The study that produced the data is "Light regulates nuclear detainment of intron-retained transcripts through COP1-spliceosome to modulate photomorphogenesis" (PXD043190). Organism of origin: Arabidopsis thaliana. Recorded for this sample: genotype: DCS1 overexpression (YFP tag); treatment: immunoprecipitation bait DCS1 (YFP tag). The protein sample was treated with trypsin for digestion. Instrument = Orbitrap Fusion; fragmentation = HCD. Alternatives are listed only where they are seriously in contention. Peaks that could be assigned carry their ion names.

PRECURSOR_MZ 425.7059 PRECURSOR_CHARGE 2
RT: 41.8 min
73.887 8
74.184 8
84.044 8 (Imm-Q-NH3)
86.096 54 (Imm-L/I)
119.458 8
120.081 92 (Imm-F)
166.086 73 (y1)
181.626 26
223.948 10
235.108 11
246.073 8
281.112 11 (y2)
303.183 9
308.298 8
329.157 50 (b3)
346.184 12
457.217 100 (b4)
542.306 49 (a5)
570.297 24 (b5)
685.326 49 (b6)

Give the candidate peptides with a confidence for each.
RGDQLDF
Confidence in the match: very strong

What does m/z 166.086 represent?
mz=166.086; ion=y1; description=the last residue (F), charge 1+

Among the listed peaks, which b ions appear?
b3, b4, b5 and b6.